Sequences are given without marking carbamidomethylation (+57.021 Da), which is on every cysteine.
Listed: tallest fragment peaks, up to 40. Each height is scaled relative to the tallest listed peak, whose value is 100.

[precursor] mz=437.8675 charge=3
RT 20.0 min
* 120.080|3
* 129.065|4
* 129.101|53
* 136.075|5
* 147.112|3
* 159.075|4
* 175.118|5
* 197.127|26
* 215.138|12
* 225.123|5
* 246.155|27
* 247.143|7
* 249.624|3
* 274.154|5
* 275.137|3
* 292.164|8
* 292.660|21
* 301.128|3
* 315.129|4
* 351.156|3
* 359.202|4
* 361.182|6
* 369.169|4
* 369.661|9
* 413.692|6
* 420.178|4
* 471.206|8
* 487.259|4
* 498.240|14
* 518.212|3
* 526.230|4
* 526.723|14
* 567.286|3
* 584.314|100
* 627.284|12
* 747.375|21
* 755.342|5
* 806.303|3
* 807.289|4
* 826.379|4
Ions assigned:
mz,ion
175.118,y(1) +R
246.155,y(2) +A
361.182,y(3) +D
498.240,y(4) +H
249.624,y(4)^2+
627.284,y(5) +E
755.342,y(6) +Q
826.379,y(7) +A
413.692,y(7)^2+
471.206,y(8)^2+ +D
369.169,y(6)-H2O^2+
369.661,y(6)-NH3^2+
526.230,y(9)-H2O^2+
526.723,y(9)-NH3^2+
225.123,b(2)-H2O
215.138,a(2)
315.129,internal QDA
Suggested sequence: ELQDAQEHDAR (almost certain)
Formula: C52H82N18O22
Theoretical neutral mass: 1310.5851 Da
Mass error: -3.4 ppm
Share of listed intensity explained: 33%
Taxon: Homo sapiens
Neutral mass: 1310.581 Da
Looks chimeric with: KYPQSPR (2+, m/z 438.24): b(2) 292.164, y(3) 359.202, y(4) 487.259, y(5) 584.314, y(6) 747.375

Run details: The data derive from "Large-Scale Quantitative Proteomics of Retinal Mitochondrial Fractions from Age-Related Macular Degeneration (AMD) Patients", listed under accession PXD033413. The sample was taken from Homo sapiens. Conditions of this sample: material: retinal pigment epithelium, organelle-enriched fraction; clinical group: early AMD (Minnesota Grading System stage 2). Cleaved with trypsin. The instrument used was Orbitrap Fusion Lumos.